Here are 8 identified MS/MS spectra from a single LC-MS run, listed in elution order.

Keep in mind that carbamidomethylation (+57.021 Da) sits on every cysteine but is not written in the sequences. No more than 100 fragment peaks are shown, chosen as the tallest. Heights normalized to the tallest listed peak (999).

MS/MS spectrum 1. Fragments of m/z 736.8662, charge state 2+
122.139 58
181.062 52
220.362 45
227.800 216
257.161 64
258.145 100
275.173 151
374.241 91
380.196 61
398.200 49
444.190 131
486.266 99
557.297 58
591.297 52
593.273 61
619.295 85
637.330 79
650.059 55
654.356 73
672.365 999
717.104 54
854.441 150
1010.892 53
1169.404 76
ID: SKEHHPAEAPGGQK (highly likely, 90%)
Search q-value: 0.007; Protein's organism: Mus musculus; Neutral mass: 1471.718 Da
Assigned peaks:
257.16 → y2-H2O
258.15 → y2-NH3
275.17 → y2
486.27 → y5
557.30 → y6
591.30 → a5
619.30 → b5
854.44 → y9

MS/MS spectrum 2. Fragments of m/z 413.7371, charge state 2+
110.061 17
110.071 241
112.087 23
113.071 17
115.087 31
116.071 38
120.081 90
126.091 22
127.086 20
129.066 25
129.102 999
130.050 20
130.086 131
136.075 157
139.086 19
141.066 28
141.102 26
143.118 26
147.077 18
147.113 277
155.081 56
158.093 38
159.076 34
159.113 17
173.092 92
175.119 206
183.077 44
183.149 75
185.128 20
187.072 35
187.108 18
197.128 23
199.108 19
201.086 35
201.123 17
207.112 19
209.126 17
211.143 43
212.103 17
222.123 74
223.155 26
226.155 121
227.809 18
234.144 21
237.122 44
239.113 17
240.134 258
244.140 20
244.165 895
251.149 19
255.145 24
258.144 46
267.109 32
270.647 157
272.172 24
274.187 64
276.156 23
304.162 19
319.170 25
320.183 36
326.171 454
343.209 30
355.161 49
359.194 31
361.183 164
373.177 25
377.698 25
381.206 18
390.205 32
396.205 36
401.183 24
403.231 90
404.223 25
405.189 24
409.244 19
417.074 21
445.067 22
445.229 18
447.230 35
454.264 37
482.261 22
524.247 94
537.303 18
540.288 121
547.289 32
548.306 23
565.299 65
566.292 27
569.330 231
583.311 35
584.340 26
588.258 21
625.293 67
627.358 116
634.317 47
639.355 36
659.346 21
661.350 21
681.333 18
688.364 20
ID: EKPLDPK (highly likely, 85%)
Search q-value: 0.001; Protein's organism: Mus musculus; Neutral mass: 825.460 Da
Assigned peaks:
129.10 → y1-H2O
130.09 → y1-NH3
147.11 → y1
226.16 → y2-H2O
240.13 → b2-H2O
244.17 → y2
258.14 → b2
326.17 → internal-PLD
359.19 → y3
454.26 → y4-H2O
565.30 → b5-H2O
566.29 → b5-NH3
569.33 → y5
583.31 → b5

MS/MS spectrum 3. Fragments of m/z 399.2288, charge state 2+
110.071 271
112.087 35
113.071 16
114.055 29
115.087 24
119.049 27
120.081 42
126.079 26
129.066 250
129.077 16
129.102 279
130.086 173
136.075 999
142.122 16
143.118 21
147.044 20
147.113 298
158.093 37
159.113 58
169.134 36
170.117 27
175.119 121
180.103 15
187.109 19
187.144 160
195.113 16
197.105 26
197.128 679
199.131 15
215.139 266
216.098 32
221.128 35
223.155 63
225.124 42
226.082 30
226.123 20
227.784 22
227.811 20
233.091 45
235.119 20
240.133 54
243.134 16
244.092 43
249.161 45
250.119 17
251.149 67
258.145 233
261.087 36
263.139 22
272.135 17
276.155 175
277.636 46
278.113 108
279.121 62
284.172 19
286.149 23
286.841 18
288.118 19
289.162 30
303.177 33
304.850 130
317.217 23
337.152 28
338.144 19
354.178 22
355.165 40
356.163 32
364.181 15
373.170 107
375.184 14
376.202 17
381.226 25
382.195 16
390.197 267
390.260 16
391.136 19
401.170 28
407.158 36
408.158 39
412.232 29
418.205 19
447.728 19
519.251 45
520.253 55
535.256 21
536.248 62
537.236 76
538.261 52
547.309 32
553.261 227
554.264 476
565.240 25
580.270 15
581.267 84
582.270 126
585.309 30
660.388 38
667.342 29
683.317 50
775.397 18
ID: HLTEGLK (highly likely, 90%)
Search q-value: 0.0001; Protein's organism: Mus musculus; Neutral mass: 796.443 Da
Assigned peaks:
110.07 → H immonium
129.10 → y1-H2O
130.09 → y1-NH3
147.11 → y1
223.16 → a2
251.15 → b2
317.22 → y3
520.25 → b5-H2O
538.26 → b5
547.31 → y5
660.39 → y6

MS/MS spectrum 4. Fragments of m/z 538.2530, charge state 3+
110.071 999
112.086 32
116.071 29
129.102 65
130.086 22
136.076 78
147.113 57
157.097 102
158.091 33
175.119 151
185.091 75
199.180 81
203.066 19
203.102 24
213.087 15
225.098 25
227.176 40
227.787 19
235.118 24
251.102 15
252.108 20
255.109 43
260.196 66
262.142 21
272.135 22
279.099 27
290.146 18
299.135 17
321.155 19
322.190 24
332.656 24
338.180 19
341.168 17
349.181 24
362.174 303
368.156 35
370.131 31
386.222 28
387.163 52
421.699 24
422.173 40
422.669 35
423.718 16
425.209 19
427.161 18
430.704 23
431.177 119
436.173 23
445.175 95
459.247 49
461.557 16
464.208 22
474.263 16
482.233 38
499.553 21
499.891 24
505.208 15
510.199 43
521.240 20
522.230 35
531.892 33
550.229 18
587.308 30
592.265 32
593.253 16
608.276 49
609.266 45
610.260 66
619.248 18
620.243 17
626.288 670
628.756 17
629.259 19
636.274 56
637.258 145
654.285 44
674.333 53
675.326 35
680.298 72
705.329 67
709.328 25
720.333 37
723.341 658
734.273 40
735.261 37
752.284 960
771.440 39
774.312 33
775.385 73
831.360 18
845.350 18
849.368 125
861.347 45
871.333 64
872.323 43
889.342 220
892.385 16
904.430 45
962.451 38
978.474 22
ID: TEHNQVETSQHFR (almost certain, 99%)
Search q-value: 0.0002; Protein's organism: Mus musculus; Neutral mass: 1611.737 Da
Assigned peaks:
110.07 → H immonium
112.09 → R-NH3 immonium
158.09 → y1-NH3
175.12 → y1
203.10 → a2
213.09 → b2-H2O
322.19 → y2
368.16 → b3
459.25 → y3
461.56 → y11^3
587.31 → y4
610.26 → b5
674.33 → y5
709.33 → b6
775.39 → y6
904.43 → y7
Probable co-eluting peptide: DRDYSDHPSGGSYR, 3+, precursor 537.90. Ions: b2 272.14, b3 387.16, b4 550.23, y6 626.29, b5 637.26, y7 723.34, b6 752.28, b7 889.34

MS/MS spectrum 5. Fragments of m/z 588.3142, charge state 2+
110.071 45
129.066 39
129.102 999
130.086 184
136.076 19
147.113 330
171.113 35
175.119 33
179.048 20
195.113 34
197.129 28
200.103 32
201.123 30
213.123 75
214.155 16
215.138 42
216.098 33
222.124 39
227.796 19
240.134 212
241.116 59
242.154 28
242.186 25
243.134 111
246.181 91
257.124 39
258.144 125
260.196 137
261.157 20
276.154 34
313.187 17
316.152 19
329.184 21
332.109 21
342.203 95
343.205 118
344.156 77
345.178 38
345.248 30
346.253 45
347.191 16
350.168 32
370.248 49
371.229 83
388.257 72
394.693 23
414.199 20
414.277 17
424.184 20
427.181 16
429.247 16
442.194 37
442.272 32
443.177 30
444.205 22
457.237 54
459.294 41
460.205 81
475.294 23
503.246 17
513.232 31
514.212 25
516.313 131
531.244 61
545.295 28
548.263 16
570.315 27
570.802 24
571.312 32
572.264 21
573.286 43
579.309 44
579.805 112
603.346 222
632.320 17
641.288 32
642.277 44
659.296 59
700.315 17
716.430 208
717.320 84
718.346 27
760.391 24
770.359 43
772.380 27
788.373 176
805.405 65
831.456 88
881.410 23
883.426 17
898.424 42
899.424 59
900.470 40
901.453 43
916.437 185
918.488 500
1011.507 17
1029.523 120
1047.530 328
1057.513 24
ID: KESDLSGAQIK (almost certain, 99%)
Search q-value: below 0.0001; Protein's organism: Mus musculus; Neutral mass: 1174.614 Da
Assigned peaks:
129.07 → internal-GA
129.10 → y1-H2O
130.09 → y1-NH3
147.11 → y1
200.10 → internal-AQ
201.12 → internal-LS
216.10 → internal-SGA
240.13 → b2-H2O
241.12 → b2-NH3
242.19 → y2-H2O
257.12 → internal-GAQ
258.14 → b2
260.20 → y2
313.19 → internal-AQI
316.15 → internal-SDL
329.18 → internal-LSGA
332.11 → internal-ESD
344.16 → internal-SGAQ
345.18 → b3
350.17 → b7-H2O^2
371.23 → y3-NH3
388.26 → y3
394.69 → b8^2
442.19 → b4-H2O
443.18 → b4-NH3
459.29 → y4
460.21 → b4
516.31 → y5
545.30 → a5
573.29 → b5
579.31 → prec-H2O^2
579.81 → prec-NH3^2
603.35 → y6
700.32 → b7-NH3
716.43 → y7
788.37 → b8
831.46 → y8
898.42 → b9-H2O
900.47 → y9-H2O
901.45 → y9-NH3
916.44 → b9
918.49 → y9
1011.51 → b10-H2O
1029.52 → b10
1047.53 → y10

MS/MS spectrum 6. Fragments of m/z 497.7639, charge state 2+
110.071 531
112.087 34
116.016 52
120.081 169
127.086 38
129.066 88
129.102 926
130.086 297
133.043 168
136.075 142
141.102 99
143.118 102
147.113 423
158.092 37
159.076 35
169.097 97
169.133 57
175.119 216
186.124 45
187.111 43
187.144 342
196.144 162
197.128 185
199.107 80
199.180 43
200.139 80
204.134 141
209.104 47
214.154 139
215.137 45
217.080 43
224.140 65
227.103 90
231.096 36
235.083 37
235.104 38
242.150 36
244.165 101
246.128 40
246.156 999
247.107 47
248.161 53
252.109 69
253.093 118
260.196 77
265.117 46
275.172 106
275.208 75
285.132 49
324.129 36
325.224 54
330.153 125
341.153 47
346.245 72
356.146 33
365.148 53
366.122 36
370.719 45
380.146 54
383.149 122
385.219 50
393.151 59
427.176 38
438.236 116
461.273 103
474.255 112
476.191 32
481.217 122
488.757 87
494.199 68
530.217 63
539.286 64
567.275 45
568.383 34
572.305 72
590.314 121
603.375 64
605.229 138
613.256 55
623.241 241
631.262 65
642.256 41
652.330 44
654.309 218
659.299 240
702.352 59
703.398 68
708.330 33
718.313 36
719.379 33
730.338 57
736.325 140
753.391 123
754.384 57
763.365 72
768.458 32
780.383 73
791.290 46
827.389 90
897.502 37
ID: QIVSEYAGK (almost certain, 99%)
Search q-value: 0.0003; Protein's organism: Mus musculus; Neutral mass: 993.513 Da
Assigned peaks:
129.10 → y1-H2O
130.09 → y1-NH3
136.08 → Y immonium
147.11 → y1
186.12 → y2-H2O
204.13 → y2
214.15 → a2
224.14 → b2-H2O
242.15 → b2
275.17 → y3
438.24 → y4
488.76 → prec-H2O^2
539.29 → b5-H2O
567.28 → y5
654.31 → y6
702.35 → b6-H2O
Probable co-eluting peptide: MNHFTCLEDAKK, 3+, precursor 498.57. Ions: y2 275.21, y3 346.25, b3 383.15, y4 461.27, b4 530.22, y5 590.31, b5 631.26, y6 703.40

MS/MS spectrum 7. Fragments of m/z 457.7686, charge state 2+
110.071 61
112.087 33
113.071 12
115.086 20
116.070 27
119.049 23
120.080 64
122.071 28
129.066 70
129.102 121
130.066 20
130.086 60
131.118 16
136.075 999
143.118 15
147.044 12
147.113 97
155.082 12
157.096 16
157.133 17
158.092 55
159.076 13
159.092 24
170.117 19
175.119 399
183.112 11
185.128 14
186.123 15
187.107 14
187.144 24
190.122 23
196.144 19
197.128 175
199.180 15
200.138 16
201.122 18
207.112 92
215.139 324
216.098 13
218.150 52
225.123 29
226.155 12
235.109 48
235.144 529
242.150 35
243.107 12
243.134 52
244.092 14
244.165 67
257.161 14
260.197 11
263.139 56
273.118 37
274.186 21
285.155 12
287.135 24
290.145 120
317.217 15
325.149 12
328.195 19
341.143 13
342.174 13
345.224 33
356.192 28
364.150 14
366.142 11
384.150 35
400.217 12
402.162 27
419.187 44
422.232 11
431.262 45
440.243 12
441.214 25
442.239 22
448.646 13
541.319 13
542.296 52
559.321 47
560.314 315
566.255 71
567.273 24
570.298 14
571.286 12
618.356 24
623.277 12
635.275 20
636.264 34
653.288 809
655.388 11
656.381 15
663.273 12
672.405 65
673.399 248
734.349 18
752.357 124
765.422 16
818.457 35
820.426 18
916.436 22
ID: EILQNVAK (highly likely, 90%)
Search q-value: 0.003; Protein's organism: Mus musculus; Neutral mass: 913.523 Da
Assigned peaks:
129.10 → y1-H2O
130.09 → y1-NH3
147.11 → y1
200.14 → y2-H2O
201.12 → y2-NH3
215.14 → a2
218.15 → y2
225.12 → b2-H2O
243.13 → b2
317.22 → y3
328.20 → y6-NH3^2
431.26 → y4
542.30 → y5-NH3
559.32 → y5
672.41 → y6

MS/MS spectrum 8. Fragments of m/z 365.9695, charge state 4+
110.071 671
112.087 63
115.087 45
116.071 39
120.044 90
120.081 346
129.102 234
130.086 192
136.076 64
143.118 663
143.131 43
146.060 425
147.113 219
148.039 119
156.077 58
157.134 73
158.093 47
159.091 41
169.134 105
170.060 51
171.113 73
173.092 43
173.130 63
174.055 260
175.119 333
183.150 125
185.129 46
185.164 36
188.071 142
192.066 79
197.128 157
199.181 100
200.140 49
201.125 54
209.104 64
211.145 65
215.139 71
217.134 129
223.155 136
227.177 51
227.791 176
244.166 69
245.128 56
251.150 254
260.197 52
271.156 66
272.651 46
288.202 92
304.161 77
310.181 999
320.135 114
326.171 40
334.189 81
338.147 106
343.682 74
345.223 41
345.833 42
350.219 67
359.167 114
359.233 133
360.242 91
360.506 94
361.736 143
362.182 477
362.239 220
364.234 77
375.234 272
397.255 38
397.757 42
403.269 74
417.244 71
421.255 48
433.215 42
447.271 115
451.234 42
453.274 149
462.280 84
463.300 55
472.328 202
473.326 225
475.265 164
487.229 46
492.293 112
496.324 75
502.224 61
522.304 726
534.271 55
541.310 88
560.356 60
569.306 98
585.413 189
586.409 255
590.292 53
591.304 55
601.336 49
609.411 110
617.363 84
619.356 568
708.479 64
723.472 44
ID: DSRPLSPVLHLVK (highly likely, 90%)
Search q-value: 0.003; Protein's organism: Mus musculus; Neutral mass: 1459.849 Da
Assigned peaks:
110.07 → H immonium
112.09 → R-NH3 immonium
129.10 → y1-H2O
130.09 → y1-NH3
147.11 → y1
359.17 → b3
403.27 → y7^2
496.32 → y4
541.31 → a5
569.31 → b5
609.41 → y5
708.48 → y6

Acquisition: Organism: Mus musculus. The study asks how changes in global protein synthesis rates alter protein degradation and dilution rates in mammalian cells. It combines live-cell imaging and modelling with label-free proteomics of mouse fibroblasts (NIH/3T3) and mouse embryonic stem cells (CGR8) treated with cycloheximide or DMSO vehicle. Digest: trypsin. MS/MS on Orbitrap Exploris 480, fragmentation by HCD.